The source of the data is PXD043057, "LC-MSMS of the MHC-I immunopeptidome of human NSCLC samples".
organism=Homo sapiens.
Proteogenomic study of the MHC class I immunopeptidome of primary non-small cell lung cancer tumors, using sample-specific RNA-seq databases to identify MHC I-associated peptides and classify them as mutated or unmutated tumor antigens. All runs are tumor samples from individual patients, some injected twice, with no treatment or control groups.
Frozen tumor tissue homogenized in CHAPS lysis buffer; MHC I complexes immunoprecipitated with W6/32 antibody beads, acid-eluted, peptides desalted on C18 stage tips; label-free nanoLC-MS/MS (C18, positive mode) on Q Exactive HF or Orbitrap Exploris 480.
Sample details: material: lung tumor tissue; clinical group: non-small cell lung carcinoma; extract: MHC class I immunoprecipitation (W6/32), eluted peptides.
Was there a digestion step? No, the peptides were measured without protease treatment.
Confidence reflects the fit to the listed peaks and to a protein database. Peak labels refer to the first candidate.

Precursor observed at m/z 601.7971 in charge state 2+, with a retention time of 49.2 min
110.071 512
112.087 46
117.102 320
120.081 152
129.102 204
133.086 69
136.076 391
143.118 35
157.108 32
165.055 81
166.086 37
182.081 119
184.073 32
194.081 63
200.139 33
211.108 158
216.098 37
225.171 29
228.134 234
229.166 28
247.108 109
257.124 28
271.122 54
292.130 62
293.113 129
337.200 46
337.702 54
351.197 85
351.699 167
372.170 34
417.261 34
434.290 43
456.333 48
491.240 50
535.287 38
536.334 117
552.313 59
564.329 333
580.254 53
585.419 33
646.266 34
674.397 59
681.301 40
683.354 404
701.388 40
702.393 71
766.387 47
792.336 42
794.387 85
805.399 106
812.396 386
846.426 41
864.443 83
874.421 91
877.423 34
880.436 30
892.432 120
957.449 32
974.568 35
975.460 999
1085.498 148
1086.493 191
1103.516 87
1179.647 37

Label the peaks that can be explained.
y1 182.081, y4 552.313, y5 683.354, y6 812.396, y7 975.460, y8 1103.516, b2 228.134, y4-NH3 535.287, y6-H2O 794.387, y7-H2O 957.449, y8-H2O 1085.498, y8-NH3 1086.493, b2-NH3 211.108, a2 200.139, internal QY 292.130, internal YE 293.113, internal YEMR 580.254, immonium R-NH3 112.087, immonium Y 136.076

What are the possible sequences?
VQYEMRTLY
How sure: 99%
Not ruled out: none found

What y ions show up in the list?
y1, y4, y5, y6, y7 and y8.